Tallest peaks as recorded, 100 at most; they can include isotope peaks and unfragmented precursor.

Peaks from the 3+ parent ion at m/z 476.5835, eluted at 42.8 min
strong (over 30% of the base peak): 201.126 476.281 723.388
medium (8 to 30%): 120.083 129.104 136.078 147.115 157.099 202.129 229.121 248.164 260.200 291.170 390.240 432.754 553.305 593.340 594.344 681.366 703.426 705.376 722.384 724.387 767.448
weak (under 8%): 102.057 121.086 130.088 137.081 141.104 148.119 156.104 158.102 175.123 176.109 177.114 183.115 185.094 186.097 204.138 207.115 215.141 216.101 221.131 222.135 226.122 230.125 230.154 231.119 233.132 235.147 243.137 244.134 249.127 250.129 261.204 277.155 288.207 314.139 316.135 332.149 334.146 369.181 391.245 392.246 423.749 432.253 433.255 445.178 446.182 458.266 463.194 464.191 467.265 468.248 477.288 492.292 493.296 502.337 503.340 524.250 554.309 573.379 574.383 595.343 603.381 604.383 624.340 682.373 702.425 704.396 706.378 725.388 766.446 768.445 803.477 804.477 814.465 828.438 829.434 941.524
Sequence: NEDKLFGAYVSGK
Confidence in the match: 0.99
Calculated monoisotopic mass: 1426.7092 Da; Bonds covered: 9 of 12; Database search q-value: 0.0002; Protein: Protein DltD (dltD, A0AAW9K235); Residues: 216-228
Explained peaks:
120.083: immonium F
136.078: immonium Y
147.115: y1
129.104: y1-H2O
291.170: y3
390.240: y4
553.305: y5
681.366: y7
130.088: y1-NH3
102.057: immonium E
121.086: immonium F isotope
828.438: y8
204.138: y2
216.101: a2
137.081: immonium Y isotope
682.373: y7 isotope
277.155: y5++
829.434: y8 isotope
941.524: y9
624.340: y6
148.119: y1 isotope
554.309: y5 isotope
226.122: internal VSG-H2O
244.134: internal VSG
Likely co-fragmented peptide: DLETTMIK (2+), giving b2 229.121, y2 260.200, y3 391.245, y4 492.292, y5 593.340, y6 722.384

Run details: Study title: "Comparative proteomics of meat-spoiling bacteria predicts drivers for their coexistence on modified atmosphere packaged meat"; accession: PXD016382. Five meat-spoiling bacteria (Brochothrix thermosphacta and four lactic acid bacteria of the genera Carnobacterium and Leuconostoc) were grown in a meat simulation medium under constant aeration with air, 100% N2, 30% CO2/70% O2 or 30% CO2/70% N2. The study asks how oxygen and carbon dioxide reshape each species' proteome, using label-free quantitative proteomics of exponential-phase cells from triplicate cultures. Recorded for this sample: material: bacterial cells; medium: meat simulation medium; time: exponential growth phase. Proteins were cut into peptides with trypsin. Instrument: Q Exactive HF-X, HCD.